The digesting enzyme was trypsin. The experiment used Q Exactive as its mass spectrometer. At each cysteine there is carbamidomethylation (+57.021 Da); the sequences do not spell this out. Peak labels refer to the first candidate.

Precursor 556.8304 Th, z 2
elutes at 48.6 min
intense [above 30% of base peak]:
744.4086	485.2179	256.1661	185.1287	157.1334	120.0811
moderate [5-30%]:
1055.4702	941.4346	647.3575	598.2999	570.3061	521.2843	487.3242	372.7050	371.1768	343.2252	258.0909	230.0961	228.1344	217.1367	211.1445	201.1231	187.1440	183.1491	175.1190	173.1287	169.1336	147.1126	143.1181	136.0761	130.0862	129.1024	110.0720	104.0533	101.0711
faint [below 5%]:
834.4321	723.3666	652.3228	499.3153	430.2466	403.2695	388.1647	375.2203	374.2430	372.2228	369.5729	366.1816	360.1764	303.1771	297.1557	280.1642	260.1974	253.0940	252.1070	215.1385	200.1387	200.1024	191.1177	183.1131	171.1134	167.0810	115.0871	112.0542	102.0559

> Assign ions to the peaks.
y1 147.1126 | y2 260.1974 | y3 374.2430 | y4 487.3242 | y5 647.3575 | y6 744.4086 | y6 2+ 372.7050 | b2 185.1287 | b3 256.1661 | y1-H2O 129.1024 | y1-NH3 130.0862 | a2 157.1334 | internal LPC 371.1768 | internal CLN 388.1647 | internal PCLN 485.2179 | internal PCLNI 598.2999

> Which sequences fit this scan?
- IAALPCLNIK - near certain, 99%

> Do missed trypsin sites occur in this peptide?
No missed sites.

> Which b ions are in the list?
b2 and b3.

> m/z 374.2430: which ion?
The peak at m/z 374.2430 comes from y3, that is, the last 3 residues (NIK), charge 1+.